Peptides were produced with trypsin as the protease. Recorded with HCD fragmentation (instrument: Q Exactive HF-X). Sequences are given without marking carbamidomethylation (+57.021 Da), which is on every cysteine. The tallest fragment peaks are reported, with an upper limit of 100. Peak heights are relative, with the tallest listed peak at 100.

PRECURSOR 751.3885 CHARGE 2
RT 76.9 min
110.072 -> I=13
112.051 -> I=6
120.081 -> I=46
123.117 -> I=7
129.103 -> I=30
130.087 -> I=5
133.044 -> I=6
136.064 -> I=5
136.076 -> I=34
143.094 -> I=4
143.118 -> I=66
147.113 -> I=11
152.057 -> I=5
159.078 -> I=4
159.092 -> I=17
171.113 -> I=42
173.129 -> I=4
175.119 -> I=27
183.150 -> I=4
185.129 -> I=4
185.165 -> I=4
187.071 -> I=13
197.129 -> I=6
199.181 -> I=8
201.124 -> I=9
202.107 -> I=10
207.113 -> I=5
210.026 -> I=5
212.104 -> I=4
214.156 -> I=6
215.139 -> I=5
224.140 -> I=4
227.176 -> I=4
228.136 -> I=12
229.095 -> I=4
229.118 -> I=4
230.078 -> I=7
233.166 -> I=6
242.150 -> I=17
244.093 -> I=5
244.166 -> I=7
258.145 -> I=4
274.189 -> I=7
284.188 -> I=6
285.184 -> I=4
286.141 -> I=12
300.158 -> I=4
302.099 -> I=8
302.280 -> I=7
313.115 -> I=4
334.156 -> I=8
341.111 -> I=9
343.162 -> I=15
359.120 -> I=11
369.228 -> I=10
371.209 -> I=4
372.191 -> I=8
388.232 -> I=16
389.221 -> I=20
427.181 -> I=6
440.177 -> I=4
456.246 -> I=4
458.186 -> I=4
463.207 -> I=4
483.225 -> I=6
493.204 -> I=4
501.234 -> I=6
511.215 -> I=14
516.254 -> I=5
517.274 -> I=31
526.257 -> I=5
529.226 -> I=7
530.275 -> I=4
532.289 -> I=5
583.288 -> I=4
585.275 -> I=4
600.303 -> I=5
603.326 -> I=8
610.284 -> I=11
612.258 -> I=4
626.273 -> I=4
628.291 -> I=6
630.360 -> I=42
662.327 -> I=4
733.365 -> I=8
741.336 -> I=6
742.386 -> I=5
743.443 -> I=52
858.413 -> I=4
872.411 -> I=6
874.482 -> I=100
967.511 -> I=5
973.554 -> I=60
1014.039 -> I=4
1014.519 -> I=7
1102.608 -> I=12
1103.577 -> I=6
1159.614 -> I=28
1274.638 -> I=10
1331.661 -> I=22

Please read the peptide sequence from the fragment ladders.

The precursor at m/z 751.3885 with charge 2+ has a neutral mass of 1500.762 Da.

The y-ion series, read from the C-terminus, with a start of 19.018 (water plus a proton):
y1 175.119: +156.101 = R
y2 274.189: +99.070 = V
y3 388.232: +114.043 = N
y4 517.274: +129.042 = E
y5 630.360: +113.086 = L/I
y6 743.443: +113.083 = L/I
y7 874.482: +131.039 = M
y8 973.554: +99.072 = V
y9 1102.608: +129.054 = E
y10 1159.614: +57.006 = G
y11 1274.638: +115.024 = D
y12 1331.661: +57.023 = G
The gap from the last y ion to the whole peptide (MH+) is 170.11, which corresponds to possibly A + V, or G + L/I (order not shown)

From a start of one proton (1.007), the b ions read from the N-terminal end:
b2 171.113: +170.106 = possibly A + V, or G + L/I (order not shown)
b3 228.136: +57.023 = G
b4 343.162: +115.026 = D
b? 529.226: +186.064 = possibly W, or A + D, or E + G (order not shown)
b? 628.291: +99.065 = V
b? 872.411: +244.120 = possibly F + P, or L/I + M (order not shown)

The steps fix [170.106 Da]GDGEVMLLENVR, where a mass stands for residues that they leave open. Leu and Ile weigh the same, so both are written L.

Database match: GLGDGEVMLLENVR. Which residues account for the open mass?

170.106: GL, 170.106 by calculation
Whole peptide: calculated 1500.761 Da, measured 1500.762.

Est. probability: 99%
Fragment ions: 874.482 is y7; 143.118 is a2; 973.554 is y8; 743.443 is y6; 630.360 is y5; 171.113 is b2; 517.274 is y4; 1159.614 is y10; 175.119 is y1; 1331.661 is y12; 388.232 is y3; 343.162 is b4; 511.215 is b6-H2O; 187.071 is internal GE; 228.136 is b3; 1102.608 is y9; 286.141 is internal LGD; 610.284 is b7-H2O; 359.120 is internal GDGE; 1274.638 is y11; 201.124 is internal EV-CO; 302.099 is internal DGE; 199.181 is internal LL-CO; 529.226 is b6; 274.189 is y2; 230.078 is internal GDG; 872.411 is b9; 628.291 is b7; 741.336 is b8-H2O; 501.234 is a6; 742.386 is prec-H2O^2; 244.093 is internal EN; 600.303 is a7; 227.176 is internal LL; 371.209 is y3-NH3; 229.118 is internal EV; 159.078 is internal GE-CO; 456.246 is internal LENV